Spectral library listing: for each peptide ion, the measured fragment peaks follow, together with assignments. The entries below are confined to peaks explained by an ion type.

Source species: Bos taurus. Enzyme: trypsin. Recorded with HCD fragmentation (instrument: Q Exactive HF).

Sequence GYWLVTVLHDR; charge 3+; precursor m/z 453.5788
	159.091 [999] <imm. W>
	175.118 [420] <y(1)>
	193.097 [712] <a(2)>
	272.176 [350] <internal WL-CO>
	300.171 [200] <internal WL>
	427.201 [176] <y(3)>
	540.286 [161] <y(4)>
	740.403 [417] <y(6)>
	839.464 [217] <y(7)>
ID confidence: 99%

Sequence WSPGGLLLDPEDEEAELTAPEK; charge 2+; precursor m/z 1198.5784
	147.113 [51] <y(1)>
	155.082 [35] <internal PG>
	159.091 [41] <imm. W>
	212.103 [100] <internal PGG>
	227.103 [78] <internal PE>
	274.119 [50] <b(2)>
	325.187 [276] <internal PGGL>
	355.195 [36] <y(3)-H2O>
	373.208 [592] <y(3)>
	438.272 [308] <internal PGGLL>
	444.246 [195] <y(4)>
	545.293 [124] <y(5)>
	551.357 [221] <internal PGGLLL>
	570.308 [42] <a(6)>
	580.292 [77] <b(6)-H2O>
	598.296 [107] <b(6)>
	658.383 [101] <y(6)>
	683.389 [63] <a(7)>
	693.374 [40] <b(7)-H2O>
	711.382 [142] <b(7)>
	787.423 [49] <y(7)>
	806.446 [61] <b(8)-H2O>
	824.464 [228] <b(8)>
	858.454 [56] <y(8)>
	939.491 [175] <b(9)>
	1062.028 [200] <y(20)++>
	1116.536 [82] <y(10)>
	1231.567 [62] <y(11)>
	1457.662 [999] <y(13)>
	1572.693 [446] <y(14)>
	1685.780 [249] <y(15)>
	1798.876 [120] <y(16)>
	2025.972 [39] <y(19)>
ID confidence: 99%

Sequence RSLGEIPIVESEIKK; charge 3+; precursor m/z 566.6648
	147.113 [324] <y(1)>
	543.289 [913] <b(5)>
	604.367 [126] <y(5)>
	628.377 [197] <a(6)>
	656.372 [999] <b(6)>
	733.405 [229] <y(6)>
	832.478 [483] <y(7)>
	866.502 [244] <b(8)>
ID confidence: 99%